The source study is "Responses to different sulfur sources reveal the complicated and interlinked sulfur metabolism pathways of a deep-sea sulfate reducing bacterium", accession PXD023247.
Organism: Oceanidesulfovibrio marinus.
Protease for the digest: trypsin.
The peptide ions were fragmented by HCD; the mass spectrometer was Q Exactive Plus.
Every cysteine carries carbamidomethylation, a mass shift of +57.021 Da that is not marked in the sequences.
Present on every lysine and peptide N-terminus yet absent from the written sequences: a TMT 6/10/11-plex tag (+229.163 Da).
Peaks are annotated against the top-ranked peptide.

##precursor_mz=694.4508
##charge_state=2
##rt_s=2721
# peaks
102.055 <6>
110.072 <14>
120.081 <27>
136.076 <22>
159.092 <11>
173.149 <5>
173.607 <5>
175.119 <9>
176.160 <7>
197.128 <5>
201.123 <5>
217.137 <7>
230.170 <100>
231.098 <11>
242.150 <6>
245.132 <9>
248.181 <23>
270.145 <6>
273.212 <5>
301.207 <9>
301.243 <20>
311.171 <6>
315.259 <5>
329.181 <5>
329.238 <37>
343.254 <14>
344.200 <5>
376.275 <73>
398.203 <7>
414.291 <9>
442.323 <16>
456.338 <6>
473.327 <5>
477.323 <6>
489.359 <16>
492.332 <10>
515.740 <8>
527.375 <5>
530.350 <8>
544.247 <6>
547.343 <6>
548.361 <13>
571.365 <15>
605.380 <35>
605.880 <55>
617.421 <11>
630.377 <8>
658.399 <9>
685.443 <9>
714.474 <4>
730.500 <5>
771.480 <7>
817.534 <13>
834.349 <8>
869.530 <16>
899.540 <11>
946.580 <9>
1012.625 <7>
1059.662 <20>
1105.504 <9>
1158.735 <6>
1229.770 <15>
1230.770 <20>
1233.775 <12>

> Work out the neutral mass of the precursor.
Subtract 1.00728 from the m/z and multiply the result by 2: 1386.887 Da.

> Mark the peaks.
376.275 = y1 +K, 489.359 = y2 +L, 617.421 = y3 +Q, 730.500 = y4 +L, 817.534 = y5 +S, 946.580 = y6 +E, 1059.662 = y7 +L, 329.238 = b1 +V, 442.323 = b2 +L, 571.365 = b3 +E, 658.399 = b4 +S, 771.480 = b5 +L, 899.540 = b6 +Q, 1012.625 = b7 +L, 301.243 = a1, 685.443 = prec-H2O 2+, 311.171 = int. SLQ-H2O, 329.181 = int. SLQ, 102.055 = immonium E, 230.170 = whole tag

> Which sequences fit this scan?
VLESLQLK 99%

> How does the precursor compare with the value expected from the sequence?
From the calculated m/z, 694.4499, an error of +1.3 ppm follows.